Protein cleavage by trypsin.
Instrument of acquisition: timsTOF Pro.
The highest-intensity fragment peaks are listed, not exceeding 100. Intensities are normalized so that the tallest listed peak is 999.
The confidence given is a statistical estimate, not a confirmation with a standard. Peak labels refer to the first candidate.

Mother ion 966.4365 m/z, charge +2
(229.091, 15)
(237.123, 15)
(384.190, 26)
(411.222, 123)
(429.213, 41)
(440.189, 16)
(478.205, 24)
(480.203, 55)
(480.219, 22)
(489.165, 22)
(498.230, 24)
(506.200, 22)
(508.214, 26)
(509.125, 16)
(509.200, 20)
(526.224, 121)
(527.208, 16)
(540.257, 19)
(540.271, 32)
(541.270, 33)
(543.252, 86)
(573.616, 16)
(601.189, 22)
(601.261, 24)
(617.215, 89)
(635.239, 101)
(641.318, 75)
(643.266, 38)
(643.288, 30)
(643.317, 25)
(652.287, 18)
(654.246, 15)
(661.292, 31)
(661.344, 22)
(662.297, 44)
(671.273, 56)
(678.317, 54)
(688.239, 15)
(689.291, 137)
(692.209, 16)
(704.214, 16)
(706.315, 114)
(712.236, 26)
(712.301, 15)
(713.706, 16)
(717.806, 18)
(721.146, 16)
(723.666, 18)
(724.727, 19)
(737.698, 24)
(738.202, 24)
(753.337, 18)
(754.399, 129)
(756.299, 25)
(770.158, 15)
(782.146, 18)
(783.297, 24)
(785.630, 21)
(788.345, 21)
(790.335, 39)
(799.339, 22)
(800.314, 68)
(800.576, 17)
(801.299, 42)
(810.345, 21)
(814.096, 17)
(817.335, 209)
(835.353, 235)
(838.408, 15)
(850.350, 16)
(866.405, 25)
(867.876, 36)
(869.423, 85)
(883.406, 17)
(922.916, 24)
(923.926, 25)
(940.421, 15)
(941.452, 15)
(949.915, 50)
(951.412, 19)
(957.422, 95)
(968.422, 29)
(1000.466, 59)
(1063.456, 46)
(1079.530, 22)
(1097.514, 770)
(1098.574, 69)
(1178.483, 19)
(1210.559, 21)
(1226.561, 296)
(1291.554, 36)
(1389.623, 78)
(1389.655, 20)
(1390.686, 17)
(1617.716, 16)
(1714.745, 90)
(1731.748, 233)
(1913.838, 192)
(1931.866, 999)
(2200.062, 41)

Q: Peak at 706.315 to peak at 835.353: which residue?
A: The two peaks differ by 129.038; this matches glutamate (E), residue mass 129.043.

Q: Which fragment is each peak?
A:
- y3, 411.22
- y4, 540.27
- y5, 641.32
- y6, 754.40
- y7, 869.42
- y8, 1000.47
- y9, 1097.51
- y10, 1226.56
- y11, 1389.62
- y13, 1617.72
- y15, 1731.75
- y16(2+), 922.92
- b5, 429.21
- b6, 543.25
- b7, 706.32
- b8, 835.35
- b10, 1063.46
- b11, 1178.48
- b12, 1291.55
- y9-18(2+), 540.26
- y15-17, 1714.75
- b6-17, 526.22
- b7-17, 689.29
- b8-18, 817.34
- a7, 678.32
- precursor-18(2+), 957.42
- precursor, 1931.87
- internal NN, 229.09

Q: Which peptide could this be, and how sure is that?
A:
  SIGGNNYEPMDITETYK: confident, 99%

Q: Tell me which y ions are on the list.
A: y3, y4, y5, y6, y7, y8, y9, y10, y11, y13, y15 and y16.

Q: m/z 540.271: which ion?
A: That peak, m/z 540.271, is y4: the last 4 residues (ETYK), charge 1+.

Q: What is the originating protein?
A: Coagulation factor XIII A chain-like (LOC106578576, A0ABM3DH39, Salmo salar), residues 477 to 493; it is shared, with other genes numbering 2.